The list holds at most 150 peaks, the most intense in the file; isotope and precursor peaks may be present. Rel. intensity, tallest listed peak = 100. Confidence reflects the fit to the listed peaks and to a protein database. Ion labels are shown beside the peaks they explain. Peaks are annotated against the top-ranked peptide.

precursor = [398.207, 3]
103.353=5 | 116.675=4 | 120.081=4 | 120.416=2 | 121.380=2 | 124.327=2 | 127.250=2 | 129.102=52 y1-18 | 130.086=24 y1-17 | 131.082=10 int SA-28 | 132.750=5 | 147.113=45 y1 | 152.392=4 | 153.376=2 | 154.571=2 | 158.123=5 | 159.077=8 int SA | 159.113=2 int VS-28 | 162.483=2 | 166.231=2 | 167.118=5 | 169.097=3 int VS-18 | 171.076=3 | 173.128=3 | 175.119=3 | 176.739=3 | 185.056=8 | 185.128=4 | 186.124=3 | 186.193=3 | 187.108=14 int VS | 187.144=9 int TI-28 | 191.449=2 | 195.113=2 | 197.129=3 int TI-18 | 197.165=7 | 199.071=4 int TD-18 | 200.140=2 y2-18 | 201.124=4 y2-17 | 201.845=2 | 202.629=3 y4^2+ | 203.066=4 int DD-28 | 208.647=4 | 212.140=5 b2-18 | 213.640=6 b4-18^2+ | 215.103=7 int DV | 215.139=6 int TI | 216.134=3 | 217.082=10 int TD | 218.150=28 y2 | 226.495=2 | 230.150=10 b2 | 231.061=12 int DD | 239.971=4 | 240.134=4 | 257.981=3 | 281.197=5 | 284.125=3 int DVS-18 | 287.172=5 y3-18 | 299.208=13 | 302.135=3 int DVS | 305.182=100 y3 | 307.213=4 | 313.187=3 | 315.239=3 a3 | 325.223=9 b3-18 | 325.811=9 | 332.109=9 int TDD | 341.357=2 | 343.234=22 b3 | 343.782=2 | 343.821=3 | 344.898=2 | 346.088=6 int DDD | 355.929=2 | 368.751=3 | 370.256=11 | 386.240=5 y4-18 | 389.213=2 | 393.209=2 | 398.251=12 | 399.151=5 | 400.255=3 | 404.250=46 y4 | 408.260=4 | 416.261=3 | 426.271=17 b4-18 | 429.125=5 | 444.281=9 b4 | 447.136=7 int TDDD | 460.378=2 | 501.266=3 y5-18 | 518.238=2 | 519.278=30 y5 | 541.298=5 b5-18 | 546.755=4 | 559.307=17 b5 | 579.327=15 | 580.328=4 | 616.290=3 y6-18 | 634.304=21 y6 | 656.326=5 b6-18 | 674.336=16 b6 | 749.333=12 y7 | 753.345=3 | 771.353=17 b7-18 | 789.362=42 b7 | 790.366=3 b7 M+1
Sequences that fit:
* KTITDDDVSAK (confidence 99%)
Elemental formula: C49H85N13O21 | Monoisotopic mass: 1191.5983 Da | Bonds covered: 9 of 10 | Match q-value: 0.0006 | Organism: Stylophora pistillata | Precursor neutral mass: 1191.599 Da

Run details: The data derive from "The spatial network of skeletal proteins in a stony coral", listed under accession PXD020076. Sample source (organism): Stylophora pistillata. Sample details: material: skeleton (cleaned skeletal powder); treatment: BS3 cross-linking; extract: EDTA-soluble skeletal organic matrix. Enzymatic digestion was performed using trypsin. Measurements were performed with Q Exactive HF as the instrument.